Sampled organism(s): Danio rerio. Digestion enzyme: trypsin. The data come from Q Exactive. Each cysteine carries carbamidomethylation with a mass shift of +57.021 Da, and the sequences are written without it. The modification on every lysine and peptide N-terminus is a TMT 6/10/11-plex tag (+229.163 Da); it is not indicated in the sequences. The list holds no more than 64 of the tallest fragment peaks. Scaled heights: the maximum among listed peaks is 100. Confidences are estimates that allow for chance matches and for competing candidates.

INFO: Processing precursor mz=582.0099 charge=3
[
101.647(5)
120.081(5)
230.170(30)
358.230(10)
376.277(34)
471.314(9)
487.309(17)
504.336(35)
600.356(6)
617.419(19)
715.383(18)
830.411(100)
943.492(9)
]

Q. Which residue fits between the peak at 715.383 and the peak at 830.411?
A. A difference of 115.028 is observed; it matches aspartate (D), residue mass 115.027.

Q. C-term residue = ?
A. K = lysine.

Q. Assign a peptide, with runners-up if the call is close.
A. QLEDDLLALQK
Match probability: 99%

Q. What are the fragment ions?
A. 830.411 is b5, 504.336 is y2, 376.277 is y1, 230.170 is whole tag, 617.419 is y3, 715.383 is b4, 487.309 is y2-NH3, 358.230 is b1, 471.314 is b2, 943.492 is b6, 600.356 is b3

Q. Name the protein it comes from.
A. Tropomyosin alpha-1 chain (tpm1, A0A8M9PYA8), residues 38 to 48.

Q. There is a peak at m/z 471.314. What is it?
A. Identity of m/z 471.314: b2 - the first 2 residues (QL), charge 1+.